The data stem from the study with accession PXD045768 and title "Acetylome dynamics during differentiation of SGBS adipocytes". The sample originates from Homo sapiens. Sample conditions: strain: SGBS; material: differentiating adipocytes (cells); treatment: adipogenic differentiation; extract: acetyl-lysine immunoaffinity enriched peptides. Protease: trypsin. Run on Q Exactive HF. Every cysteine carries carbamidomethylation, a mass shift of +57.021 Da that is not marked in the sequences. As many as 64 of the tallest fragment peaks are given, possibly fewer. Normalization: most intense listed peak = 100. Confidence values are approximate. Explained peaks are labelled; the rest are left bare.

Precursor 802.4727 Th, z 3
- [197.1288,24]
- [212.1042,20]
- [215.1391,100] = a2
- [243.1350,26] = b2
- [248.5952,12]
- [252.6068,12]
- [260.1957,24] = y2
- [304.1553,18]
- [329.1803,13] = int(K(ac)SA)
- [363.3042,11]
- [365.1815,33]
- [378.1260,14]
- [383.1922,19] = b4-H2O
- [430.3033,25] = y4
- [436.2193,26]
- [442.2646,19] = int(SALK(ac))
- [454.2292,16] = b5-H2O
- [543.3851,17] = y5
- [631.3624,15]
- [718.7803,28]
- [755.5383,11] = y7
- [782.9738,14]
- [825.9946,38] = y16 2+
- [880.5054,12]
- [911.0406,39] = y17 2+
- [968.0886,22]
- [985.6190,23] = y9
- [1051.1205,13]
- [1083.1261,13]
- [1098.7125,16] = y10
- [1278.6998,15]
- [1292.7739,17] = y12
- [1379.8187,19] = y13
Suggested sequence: ELASALK(ac)SALSGHLETVILGLLK
Probability correct: 0.99
Formula: C109H189N27O33; Backbone bonds with an ion: 11 of 22; Measured neutral mass: 2404.396 Da